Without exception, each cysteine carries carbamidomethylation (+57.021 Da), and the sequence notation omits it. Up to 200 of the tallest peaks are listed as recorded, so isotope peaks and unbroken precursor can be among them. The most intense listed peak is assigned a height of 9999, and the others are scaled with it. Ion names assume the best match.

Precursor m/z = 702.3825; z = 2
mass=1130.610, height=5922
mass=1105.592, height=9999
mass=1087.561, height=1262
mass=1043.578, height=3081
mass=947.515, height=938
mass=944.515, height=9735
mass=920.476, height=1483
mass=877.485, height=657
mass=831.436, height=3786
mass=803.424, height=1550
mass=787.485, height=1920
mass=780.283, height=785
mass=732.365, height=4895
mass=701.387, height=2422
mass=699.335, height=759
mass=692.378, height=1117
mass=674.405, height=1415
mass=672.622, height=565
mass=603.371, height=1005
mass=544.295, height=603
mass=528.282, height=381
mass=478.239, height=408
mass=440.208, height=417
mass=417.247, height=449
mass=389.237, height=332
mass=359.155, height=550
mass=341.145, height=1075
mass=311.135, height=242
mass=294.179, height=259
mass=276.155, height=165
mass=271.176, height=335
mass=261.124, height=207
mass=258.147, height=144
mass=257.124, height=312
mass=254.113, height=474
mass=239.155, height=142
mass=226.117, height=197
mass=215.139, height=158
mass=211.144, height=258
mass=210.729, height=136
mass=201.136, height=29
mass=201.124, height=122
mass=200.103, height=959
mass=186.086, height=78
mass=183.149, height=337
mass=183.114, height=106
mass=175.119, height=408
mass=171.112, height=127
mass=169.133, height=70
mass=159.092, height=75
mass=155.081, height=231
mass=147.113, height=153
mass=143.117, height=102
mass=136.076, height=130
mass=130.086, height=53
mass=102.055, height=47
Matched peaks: 147.11 -> y1 +K; 276.16 -> y2 +E; 389.24 -> y3 +L; 603.37 -> y5 +TL; 674.41 -> y6 +A; 787.49 -> y7 +L; 947.52 -> y8 +C; 1105.59 -> y10 +GT; 200.10 -> b3 +AGA; 130.09 -> y1-NH3; 258.15 -> y2-H2O; 544.30 -> y10-H2O++; 102.06 -> immonium E
Suggested sequence: AGAVGTCLATLLEK
ID confidence: 99%
Modified residues: only the fixed ones
Molecular formula: C60H106N16O20S
Calculated monoisotopic mass: 1402.7490 Da
Precursor mass error: +1.0 ppm
Backbone bonds with an ion: 9 of 13
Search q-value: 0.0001
Species: Chlamydomonas reinhardtii
Stretches of unproven order: A1-A3, G5-T6, T10-L11

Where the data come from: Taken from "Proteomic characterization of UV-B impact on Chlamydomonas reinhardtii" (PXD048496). Sample organism: Chlamydomonas reinhardtii. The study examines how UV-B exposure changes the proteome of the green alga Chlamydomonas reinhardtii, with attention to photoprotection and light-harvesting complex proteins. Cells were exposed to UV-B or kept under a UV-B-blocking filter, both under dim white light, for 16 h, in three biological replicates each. Recorded for this sample: material: cells, membrane-enriched pellet; treatment: control (UV-B blocked); time: 16 h; medium: High Salt Medium. The sample was digested using trypsin. Instrument = Q Exactive HF.